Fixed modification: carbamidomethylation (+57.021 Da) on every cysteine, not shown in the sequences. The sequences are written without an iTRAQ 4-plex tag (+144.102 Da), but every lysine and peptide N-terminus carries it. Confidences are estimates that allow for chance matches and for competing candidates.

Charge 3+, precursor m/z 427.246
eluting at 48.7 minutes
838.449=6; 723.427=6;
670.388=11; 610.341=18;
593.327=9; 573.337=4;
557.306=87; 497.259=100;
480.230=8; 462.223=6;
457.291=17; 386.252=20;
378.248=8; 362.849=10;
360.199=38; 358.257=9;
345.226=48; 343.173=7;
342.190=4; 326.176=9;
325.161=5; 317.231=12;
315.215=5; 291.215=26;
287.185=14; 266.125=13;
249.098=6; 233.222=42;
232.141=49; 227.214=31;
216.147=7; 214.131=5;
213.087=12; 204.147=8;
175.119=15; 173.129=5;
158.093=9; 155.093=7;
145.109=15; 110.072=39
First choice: SIPDLIHQGR
Reliability: 0.99
PTMs: only the fixed ones; Elemental formula: C53[13C]3H94N17[15N]O16; Theoretical neutral mass: 1278.7166 Da; Share of listed intensity explained: 68%; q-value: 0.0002; From protein: Putative 8-amino-7-oxononanoate synthase (bioF, Q5F6R6); Position in protein: 19-28; Order taken from the database: Q8-G9
What each peak is:
838.449=6 <y7>; 723.427=6 <y6>;
670.388=11 <b5>; 610.341=18 <y5>;
593.327=9 <unknown>; 573.337=4 <unknown>;
557.306=87 <b4>; 497.259=100 <y4>;
480.230=8 <y4-NH3>; 462.223=6 <unknown>;
457.291=17 <unknown>; 386.252=20 <unknown>;
378.248=8 <unknown>; 362.849=10 <unknown>;
360.199=38 <y3>; 358.257=9 <unknown>;
345.226=48 <b2>; 343.173=7 <y3-NH3>;
342.190=4 <y3-H2O>; 326.176=9 <unknown>;
325.161=5 <unknown>; 317.231=12 <a2>;
315.215=5 <unknown>; 291.215=26 <unknown>;
287.185=14 <unknown>; 266.125=13 <internal HQ>;
249.098=6 <unknown>; 233.222=42 <unknown>;
232.141=49 <b1>; 227.214=31 <unknown>;
216.147=7 <unknown>; 214.131=5 <y2-H2O>;
213.087=12 <internal PD>; 204.147=8 <a1>;
175.119=15 <y1>; 173.129=5 <unknown>;
158.093=9 <y1-NH3>; 155.093=7 <unknown>;
145.109=15 <cleaved tag>; 110.072=39 <H immonium>

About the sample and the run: The biological material was derived from Neisseria gonorrhoeae. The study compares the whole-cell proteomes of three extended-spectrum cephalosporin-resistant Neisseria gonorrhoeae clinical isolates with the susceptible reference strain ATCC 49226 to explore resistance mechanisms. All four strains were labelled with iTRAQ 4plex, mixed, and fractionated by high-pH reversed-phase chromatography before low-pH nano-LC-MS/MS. Recorded for this sample: material: cells; medium: GC agar; time: 20 h growth; extract: whole-cell lysate, tryptic peptides; itraq channels: reference strain ATCC 49226 (114) and three cephalosporin-resistant clinical isolates (115, 116, 117). Cleavage enzyme: trypsin. Source instrument: Q Exactive.